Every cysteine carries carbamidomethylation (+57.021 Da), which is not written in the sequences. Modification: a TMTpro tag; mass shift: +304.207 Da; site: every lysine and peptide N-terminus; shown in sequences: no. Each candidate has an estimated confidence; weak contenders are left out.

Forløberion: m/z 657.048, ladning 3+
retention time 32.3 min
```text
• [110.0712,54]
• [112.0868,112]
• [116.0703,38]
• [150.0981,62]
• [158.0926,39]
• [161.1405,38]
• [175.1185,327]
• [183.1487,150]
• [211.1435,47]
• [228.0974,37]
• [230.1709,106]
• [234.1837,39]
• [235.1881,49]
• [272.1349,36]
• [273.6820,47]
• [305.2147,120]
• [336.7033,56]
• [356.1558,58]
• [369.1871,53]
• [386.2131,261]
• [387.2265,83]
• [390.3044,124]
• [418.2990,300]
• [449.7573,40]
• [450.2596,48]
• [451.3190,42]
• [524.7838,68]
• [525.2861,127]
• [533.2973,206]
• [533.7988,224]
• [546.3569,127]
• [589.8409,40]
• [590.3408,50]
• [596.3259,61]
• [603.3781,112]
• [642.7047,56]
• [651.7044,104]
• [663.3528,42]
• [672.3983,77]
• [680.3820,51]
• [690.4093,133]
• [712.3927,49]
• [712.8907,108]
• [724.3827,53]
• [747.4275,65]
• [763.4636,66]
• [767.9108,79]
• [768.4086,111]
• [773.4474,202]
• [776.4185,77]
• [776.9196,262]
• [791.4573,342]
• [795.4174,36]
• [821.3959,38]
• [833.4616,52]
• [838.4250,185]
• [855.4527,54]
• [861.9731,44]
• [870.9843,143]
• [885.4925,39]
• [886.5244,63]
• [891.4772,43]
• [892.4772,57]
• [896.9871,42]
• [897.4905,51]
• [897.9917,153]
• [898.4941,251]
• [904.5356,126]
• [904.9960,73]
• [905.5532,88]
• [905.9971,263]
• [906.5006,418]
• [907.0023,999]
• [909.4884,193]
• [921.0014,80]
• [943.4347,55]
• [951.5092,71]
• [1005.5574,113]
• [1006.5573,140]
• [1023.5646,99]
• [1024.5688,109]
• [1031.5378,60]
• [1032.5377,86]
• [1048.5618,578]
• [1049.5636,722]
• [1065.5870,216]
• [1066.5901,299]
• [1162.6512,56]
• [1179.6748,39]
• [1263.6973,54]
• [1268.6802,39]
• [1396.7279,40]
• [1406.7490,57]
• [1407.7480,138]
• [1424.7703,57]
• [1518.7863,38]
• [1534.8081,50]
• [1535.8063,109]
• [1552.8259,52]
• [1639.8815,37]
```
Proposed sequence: IQGSTIPINQARPNR
Certainty: 0.99
Next best: none found
Mods: only the fixed ones
Chemical formula: C78[13C]7H146N26[15N]2O25
Matched intensity: 48%
Stretches of unproven order: P7-I8, N9-R12, P13-N14
Marked peaks: {"175.1185": "y1", "386.2131": "y3", "855.4527": "y7", "1065.5870": "y9", "533.2973": "y9^2+", "589.8409": "y10^2+", "712.3927": "y13^2+", "776.4185": "y14^2+", "418.2990": "b1", "546.3569": "b2", "603.3781": "b3", "690.4093": "b4", "791.4573": "b5", "904.5356": "b6", "158.0926": "y1-NH3", "272.1349": "y2-NH3", "369.1871": "y3-NH3", "525.2861": "y4-NH3", "596.3259": "y5-NH3", "724.3827": "y6-NH3", "838.4250": "y7-NH3", "951.5092": "y8-NH3", "1048.5618": "y9-NH3", "524.7838": "y9-NH3^2+", "1406.7490": "y13-NH3", "1534.8081": "y14-NH3", "767.9108": "y14-NH3^2+", "672.3983": "b4-H2O", "773.4474": "b5-H2O", "886.5244": "b6-H2O", "390.3044": "a1", "763.4636": "a5", "680.3820": "internal PINQAR", "112.0868": "imm. R-NH3", "305.2147": "intact tag", "533.7988": "y9^2+ iso1", "590.3408": "y10^2+ iso1", "768.4086": "y14-NH3^2+ iso1", "1049.5636": "y9-NH3 iso1"}

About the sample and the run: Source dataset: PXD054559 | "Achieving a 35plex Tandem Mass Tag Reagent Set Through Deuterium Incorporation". The sample was taken from Homo sapiens. Experimental condition: material: cells. The digesting enzyme was trypsin. Tandem mass spectra were obtained by HCD.